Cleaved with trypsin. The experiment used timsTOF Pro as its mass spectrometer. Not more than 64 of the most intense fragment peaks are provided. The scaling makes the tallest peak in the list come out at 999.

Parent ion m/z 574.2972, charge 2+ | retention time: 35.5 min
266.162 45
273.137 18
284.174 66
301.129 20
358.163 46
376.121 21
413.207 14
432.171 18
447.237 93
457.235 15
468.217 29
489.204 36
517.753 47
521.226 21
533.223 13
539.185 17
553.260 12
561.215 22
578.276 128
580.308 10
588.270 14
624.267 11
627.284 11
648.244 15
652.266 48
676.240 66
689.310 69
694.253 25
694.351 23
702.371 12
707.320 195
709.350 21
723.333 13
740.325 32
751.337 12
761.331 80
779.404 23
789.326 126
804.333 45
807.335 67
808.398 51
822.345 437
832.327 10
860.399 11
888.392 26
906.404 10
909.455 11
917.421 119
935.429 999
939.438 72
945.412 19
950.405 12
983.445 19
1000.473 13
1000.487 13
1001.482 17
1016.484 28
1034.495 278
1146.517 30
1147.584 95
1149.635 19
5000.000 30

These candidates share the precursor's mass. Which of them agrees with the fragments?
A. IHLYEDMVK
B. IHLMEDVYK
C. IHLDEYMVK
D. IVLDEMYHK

IVLDEMYHK, choice D. The counts of b and y ions that match are 3 for A, 3 for B, 3 for C and 10 for D.

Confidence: high
Peak labels: 935.429 is y7; 822.345 is y6; 1034.495 is y8; 707.320 is y5; 578.276 is y4; 917.421 is y7-18; 1147.584 is p; 447.237 is y3; 689.310 is y5-18; 284.174 is y2; 517.753 is y8(2+); 358.163 is internal LDE; 804.333 is y6-18; 266.162 is y2-18; 489.204 is internal LDEM; 468.217 is y7(2+); 1016.484 is y8-18; 561.215 is internal EMYH; 376.121 is internal DEM; 301.129 is internal YH; 273.137 is internal YH-28; 432.171 is internal MYH; 539.185 is internal DEMY; 1001.482 is b8